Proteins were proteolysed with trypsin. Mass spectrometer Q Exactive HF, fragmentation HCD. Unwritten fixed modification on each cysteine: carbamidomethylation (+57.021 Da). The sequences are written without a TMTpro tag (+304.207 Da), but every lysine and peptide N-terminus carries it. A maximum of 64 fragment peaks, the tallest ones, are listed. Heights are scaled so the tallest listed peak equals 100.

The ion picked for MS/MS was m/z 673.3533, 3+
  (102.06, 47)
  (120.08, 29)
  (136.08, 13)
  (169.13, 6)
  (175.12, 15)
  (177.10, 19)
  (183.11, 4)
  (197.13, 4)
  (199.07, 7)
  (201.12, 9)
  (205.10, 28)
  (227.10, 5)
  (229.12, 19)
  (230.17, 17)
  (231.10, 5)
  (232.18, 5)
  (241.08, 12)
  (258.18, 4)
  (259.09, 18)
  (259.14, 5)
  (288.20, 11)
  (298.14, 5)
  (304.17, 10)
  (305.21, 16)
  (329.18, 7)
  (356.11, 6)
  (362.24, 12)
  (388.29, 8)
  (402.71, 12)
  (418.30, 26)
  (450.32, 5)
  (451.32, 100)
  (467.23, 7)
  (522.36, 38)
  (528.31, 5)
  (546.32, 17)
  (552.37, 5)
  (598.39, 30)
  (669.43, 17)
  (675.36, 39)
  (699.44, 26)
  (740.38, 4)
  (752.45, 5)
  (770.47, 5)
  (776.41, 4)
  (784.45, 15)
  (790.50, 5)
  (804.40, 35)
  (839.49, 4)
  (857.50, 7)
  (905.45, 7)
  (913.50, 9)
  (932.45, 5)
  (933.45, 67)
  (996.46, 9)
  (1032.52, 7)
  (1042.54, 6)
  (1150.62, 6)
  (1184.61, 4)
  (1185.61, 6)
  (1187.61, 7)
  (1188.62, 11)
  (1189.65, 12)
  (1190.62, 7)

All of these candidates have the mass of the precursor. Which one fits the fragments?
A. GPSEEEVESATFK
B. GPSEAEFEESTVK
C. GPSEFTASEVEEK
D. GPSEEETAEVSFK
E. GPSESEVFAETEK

A, peptide GPSEEEVESATFK. Series b and y, matched ions: 11 for A, 4 for B, 4 for C, 7 for D and 4 for E.

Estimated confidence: highly likely, 90%
Matched peaks:
immonium E 102.06
immonium F 120.08
EV-CO internal 201.12
EV internal 229.12
EE-CO internal 231.10
EE-H2O internal 241.08
EE internal 259.09
intact tag 305.21
b1 362.24
y1 451.32
b3-H2O 528.31
b3 546.32
y2 598.39
b4 675.36
y3 699.44
y4 770.47
a5 776.41
b5 804.40
y5-H2O 839.49
y5 857.50
a6 905.45
b6 933.45
b7 1032.52